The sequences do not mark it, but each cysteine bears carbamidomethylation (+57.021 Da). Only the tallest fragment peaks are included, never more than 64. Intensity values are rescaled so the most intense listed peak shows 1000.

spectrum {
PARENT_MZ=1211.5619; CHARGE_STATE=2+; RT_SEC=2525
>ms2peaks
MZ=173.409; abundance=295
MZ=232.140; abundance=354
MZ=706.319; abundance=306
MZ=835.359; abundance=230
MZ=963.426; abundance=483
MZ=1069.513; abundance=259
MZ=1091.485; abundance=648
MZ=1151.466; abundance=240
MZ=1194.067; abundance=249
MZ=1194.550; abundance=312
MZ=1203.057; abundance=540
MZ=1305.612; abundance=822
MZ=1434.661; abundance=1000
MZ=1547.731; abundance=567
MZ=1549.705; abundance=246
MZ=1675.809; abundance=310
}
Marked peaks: 232.140 = y2, 706.319 = y6, 835.359 = y7, 963.426 = y8, 1091.485 = y9, 1203.057 = p-NH3 2+, 1305.612 = y11, 1434.661 = y12, 1547.731 = y13, 1675.809 = y14
Candidate sequences:
#1 WVGDTSTQLETLQQEMEDVGR - fairly high, 90%
Elemental formula: C101H160N28O39S
Theoretical neutral mass: 2421.1118 Da
Mass error: -1.1 ppm
Matched intensity: 77%
Cleavages seen: 9 of 20
Precursor neutral mass: 2421.109 Da
Order not fixed by the main ion series: W1-T7, T11-L12, M16-V19, G20-R21

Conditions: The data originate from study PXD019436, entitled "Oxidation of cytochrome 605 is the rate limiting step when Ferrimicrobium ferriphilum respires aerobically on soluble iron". Sample species: Ferrimicrobium acidiphilum DSM 19497. The sample: strain: DSM 19497; material: cells. Protease: trypsin. Recorded with HCD fragmentation (instrument: Orbitrap Fusion).